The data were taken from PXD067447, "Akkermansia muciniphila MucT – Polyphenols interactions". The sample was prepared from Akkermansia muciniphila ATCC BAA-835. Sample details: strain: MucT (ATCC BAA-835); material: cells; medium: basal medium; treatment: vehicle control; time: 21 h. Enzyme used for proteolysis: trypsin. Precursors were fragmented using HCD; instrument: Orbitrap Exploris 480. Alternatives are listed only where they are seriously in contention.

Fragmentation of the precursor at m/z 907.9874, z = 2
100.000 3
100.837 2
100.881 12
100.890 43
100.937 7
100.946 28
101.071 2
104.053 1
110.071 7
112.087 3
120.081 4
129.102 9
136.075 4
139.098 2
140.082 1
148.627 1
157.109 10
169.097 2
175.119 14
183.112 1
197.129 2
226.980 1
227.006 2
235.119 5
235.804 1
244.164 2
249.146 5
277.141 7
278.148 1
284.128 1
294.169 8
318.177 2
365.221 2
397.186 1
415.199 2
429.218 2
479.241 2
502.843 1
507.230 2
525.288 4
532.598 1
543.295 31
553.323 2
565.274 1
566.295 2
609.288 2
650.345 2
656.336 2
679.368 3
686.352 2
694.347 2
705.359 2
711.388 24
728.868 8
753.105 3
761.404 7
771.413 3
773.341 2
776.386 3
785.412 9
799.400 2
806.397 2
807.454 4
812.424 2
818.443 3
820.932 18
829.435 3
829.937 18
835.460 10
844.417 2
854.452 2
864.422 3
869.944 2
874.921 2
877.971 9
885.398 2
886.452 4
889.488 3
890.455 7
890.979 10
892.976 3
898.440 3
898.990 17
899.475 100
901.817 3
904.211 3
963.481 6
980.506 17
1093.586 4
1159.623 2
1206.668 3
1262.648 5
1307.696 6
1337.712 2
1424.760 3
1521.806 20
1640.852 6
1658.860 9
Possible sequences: {"RHPSMLIPNLCHGLAR": "99%"}
Molecular formula: C78H131N27O19S2 | Calculated mass: 1813.9556 Da | Precursor error: +2.6 ppm | Share of listed intensity explained: 52% | Protein match: Uncharacterized protein (Amuc_1704, B2UMG6) | Organism: Akkermansia muciniphila
Interpreted peaks:
mz,ion
104.053,immonium M
110.071,immonium H
112.087,immonium R-NH3
157.109,y1-H2O
175.119,y1
235.119,internal HP
277.141,b2-NH3
294.169,b2
429.218,internal PSML
553.323,y5
609.288,b5
656.336,y6
705.359,b6-NH3
728.868,b13²⁺
761.404,y14²⁺
785.412,b14²⁺
812.424,b15-NH3²⁺
818.443,b7-NH3
820.932,b15²⁺
829.937,y15²⁺
835.460,b7
898.990,precursor-H2O²⁺
899.475,precursor-NH3²⁺
963.481,y9-NH3
980.506,y9
1093.586,y10
1159.623,b10
1206.668,y11
1262.648,b11
1337.712,y12
1424.760,y13
1521.806,y14
1640.852,b15
1658.860,y15